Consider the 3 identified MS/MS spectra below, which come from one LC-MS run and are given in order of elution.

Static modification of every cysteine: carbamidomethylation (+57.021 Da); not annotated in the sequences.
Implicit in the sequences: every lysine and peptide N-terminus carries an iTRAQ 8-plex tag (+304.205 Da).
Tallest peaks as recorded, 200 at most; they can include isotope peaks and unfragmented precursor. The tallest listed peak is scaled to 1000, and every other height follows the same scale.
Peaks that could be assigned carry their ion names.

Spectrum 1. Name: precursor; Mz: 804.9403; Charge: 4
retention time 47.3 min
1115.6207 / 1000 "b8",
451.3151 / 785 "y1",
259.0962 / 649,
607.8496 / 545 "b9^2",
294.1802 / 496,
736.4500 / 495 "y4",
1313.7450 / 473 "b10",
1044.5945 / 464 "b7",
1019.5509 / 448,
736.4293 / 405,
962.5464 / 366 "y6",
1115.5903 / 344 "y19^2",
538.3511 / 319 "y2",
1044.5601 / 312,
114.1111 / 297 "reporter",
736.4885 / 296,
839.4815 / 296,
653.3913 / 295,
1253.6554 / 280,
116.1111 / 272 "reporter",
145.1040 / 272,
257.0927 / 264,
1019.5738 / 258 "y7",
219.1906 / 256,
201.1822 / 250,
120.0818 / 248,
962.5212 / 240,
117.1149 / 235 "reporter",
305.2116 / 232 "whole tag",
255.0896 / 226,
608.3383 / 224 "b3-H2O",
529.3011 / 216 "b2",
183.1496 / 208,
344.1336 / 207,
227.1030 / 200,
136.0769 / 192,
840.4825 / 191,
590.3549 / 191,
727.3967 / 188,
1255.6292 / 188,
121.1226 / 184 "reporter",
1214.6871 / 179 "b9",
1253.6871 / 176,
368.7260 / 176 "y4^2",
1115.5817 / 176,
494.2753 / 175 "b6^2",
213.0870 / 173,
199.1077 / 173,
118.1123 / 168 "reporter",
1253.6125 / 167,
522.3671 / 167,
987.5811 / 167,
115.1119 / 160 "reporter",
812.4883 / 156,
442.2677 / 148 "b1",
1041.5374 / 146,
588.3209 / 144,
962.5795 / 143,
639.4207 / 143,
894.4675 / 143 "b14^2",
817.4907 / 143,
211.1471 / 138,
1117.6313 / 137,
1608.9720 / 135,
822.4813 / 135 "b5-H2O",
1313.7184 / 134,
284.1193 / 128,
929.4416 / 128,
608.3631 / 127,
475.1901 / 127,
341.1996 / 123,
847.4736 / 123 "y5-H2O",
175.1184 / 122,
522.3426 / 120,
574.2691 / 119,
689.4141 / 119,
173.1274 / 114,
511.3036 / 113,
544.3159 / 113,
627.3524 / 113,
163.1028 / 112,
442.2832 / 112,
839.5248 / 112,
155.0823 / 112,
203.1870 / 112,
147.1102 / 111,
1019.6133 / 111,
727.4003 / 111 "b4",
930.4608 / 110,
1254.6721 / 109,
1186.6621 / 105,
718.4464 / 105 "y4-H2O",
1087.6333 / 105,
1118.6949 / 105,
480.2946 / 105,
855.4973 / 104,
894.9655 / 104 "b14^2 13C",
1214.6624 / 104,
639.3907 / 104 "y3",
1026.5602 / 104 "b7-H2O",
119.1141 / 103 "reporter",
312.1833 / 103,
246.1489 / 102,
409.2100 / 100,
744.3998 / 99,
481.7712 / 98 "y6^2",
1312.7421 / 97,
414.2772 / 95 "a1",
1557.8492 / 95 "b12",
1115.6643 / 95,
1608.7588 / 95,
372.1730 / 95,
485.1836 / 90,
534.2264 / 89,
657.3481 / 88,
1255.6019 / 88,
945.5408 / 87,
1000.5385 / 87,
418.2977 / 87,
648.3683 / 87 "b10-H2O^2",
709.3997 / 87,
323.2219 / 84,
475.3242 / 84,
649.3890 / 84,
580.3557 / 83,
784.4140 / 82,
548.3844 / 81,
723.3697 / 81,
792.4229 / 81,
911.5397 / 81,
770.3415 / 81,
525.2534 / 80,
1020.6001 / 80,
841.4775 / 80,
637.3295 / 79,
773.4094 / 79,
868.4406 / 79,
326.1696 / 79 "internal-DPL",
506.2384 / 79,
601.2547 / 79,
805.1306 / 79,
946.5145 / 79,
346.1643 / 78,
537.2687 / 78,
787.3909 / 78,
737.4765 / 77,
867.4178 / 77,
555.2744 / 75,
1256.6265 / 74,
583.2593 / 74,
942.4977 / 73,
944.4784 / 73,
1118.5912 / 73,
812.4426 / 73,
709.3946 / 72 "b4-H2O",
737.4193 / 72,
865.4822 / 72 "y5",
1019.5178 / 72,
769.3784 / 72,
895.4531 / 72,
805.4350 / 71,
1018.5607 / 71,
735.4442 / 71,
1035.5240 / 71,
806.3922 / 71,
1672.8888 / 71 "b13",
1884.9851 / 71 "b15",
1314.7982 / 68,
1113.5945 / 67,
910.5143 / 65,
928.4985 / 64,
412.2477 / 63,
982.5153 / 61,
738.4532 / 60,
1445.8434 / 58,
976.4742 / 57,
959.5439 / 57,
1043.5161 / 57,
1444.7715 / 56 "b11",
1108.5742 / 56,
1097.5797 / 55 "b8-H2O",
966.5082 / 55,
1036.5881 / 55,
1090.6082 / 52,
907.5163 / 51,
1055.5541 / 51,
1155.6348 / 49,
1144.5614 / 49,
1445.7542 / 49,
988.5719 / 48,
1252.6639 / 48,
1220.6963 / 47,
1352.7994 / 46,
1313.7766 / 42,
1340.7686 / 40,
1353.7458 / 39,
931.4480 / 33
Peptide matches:
1. HSPTLFGAVVMIDDPLTVGPEPTSK | very high, 99%
PTMs: only the fixed ones; Chemical formula: C131[13C]14H234N34[15N]2O43S; Observed mass: 3215.732 Da

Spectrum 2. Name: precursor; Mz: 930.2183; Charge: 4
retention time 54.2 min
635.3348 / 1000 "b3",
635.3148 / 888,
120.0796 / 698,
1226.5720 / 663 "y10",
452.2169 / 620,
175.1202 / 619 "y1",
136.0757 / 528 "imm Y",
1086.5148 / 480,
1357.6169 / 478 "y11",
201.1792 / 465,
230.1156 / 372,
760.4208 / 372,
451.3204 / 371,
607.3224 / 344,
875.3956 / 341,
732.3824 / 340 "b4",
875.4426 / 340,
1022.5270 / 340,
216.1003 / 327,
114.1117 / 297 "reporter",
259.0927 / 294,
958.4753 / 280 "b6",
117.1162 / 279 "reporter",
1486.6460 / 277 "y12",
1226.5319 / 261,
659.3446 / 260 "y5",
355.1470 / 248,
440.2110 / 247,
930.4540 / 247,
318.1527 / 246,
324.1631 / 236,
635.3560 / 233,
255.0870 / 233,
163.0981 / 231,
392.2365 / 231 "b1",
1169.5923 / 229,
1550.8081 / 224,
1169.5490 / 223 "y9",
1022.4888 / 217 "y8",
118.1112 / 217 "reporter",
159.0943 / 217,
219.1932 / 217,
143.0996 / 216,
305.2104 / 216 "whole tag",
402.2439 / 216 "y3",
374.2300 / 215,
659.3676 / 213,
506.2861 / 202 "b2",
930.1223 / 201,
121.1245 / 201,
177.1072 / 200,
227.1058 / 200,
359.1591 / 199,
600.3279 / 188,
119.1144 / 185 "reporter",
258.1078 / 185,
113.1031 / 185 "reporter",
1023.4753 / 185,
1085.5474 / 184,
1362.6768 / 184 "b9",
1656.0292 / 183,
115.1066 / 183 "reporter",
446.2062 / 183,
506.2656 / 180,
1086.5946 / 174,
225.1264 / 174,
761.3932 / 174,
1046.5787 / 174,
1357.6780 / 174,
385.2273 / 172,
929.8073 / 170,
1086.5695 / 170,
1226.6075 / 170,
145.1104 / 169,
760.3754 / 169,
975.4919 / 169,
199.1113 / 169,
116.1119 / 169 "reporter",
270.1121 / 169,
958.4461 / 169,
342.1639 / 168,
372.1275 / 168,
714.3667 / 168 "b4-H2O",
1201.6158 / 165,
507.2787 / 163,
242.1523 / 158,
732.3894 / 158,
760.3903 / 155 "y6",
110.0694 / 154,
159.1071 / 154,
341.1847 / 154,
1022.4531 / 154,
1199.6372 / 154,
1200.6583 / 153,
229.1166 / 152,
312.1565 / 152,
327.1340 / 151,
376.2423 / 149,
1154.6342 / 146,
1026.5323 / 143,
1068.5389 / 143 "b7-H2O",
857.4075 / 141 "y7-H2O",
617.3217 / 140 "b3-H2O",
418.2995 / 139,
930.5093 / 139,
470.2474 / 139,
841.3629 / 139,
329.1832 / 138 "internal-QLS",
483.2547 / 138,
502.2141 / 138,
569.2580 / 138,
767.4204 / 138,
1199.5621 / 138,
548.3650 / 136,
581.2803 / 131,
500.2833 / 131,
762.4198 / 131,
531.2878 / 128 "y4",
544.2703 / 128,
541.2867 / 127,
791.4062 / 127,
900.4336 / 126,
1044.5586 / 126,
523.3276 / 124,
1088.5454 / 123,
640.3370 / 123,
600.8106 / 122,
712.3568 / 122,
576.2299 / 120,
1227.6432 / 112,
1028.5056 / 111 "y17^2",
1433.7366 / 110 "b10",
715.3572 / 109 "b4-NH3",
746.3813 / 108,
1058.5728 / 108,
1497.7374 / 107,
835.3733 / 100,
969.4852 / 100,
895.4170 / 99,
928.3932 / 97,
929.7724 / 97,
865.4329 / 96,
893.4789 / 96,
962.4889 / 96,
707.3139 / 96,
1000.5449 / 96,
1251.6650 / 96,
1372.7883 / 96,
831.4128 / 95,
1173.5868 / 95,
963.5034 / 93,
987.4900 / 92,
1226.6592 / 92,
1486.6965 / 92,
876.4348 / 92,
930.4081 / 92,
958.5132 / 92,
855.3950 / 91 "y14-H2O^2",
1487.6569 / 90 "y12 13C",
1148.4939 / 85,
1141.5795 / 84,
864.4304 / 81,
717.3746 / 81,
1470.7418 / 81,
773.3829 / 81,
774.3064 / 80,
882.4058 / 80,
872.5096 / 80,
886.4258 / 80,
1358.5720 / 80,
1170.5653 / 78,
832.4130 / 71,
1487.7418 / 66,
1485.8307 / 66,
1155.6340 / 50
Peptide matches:
1. SNEPPEQLYATQLSQLQEMGFFDTQENIR | very high, 99%
PTMs: only the fixed ones; Chemical formula: C155[13C]7H249N42[15N]O55S; Observed mass: 3716.844 Da

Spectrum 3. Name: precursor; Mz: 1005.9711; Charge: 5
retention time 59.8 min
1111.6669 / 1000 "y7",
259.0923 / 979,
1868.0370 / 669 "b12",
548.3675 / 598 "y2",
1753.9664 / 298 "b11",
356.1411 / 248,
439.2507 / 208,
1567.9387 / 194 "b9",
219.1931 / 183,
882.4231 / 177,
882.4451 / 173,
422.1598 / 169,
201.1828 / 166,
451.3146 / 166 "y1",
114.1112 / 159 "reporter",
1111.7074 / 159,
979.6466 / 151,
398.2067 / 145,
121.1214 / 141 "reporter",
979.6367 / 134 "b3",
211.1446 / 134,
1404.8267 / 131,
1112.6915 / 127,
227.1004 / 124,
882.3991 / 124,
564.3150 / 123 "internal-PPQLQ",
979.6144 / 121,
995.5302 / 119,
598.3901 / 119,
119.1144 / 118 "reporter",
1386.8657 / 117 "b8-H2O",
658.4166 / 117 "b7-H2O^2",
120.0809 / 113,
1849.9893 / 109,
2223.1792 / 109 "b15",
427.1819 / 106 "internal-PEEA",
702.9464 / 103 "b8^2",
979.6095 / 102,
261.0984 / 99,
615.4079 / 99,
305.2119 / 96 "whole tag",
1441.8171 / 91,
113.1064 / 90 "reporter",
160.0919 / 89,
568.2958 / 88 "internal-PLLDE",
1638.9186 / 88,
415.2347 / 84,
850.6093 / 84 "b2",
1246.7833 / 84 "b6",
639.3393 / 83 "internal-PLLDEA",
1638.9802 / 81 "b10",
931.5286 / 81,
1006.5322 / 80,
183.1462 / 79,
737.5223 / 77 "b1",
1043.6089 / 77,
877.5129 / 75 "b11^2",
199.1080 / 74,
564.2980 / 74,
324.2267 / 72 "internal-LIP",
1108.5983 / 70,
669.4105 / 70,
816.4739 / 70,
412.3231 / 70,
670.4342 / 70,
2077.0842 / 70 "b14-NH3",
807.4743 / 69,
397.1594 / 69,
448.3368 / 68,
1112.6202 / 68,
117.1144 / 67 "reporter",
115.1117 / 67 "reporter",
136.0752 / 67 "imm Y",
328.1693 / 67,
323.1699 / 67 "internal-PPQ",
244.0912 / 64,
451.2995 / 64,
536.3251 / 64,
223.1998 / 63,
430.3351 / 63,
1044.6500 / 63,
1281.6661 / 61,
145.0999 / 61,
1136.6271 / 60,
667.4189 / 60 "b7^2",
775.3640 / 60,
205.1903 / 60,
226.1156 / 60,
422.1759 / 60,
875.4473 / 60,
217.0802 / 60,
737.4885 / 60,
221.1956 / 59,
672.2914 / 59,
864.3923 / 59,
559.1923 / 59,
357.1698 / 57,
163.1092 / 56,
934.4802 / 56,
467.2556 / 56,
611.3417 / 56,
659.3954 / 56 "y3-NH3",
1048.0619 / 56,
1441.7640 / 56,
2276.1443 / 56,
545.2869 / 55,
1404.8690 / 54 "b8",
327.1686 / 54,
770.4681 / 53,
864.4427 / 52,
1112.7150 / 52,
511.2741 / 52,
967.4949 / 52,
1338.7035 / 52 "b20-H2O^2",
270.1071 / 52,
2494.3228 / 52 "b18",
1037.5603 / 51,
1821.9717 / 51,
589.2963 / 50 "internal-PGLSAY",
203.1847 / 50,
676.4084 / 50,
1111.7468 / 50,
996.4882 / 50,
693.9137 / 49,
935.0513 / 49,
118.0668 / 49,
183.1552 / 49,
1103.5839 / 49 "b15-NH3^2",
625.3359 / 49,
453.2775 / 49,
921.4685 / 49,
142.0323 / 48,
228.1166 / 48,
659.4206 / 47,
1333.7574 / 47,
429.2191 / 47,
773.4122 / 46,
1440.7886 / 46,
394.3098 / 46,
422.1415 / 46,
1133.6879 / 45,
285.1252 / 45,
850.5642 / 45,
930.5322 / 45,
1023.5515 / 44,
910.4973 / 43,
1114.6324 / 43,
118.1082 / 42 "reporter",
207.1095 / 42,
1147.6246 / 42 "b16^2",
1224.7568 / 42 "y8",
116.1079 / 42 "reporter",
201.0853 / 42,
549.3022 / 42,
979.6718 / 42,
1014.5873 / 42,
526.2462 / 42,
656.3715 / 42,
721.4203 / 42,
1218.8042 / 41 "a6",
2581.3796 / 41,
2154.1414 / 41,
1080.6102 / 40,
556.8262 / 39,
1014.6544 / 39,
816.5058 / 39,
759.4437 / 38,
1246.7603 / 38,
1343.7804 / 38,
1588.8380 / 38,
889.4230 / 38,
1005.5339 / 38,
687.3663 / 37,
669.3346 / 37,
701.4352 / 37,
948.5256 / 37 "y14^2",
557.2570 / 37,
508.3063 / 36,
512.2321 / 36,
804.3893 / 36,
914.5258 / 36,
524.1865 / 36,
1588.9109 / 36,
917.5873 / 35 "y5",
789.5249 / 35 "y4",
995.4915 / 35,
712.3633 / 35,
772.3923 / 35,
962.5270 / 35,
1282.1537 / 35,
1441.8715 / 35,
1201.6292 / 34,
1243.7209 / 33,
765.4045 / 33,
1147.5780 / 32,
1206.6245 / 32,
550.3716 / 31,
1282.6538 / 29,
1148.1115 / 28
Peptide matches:
1. KIEPGLSAYADNPEEAAESLIPLLDEAQDIIPPQLQPK | high, 90%
PTMs: only the fixed ones; Chemical formula: C205[13C]21H366N53[15N]3O71; Observed mass: 5024.819 Da

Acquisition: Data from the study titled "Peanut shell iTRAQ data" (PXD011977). The sample is from Arachis hypogaea. The sample: run type: fraction series; material: shell; extract: high-pH reversed-phase peptide fraction; itraq channels: mixed treatment conditions. Digestion enzyme: trypsin. The instrument used was TripleTOF 5600.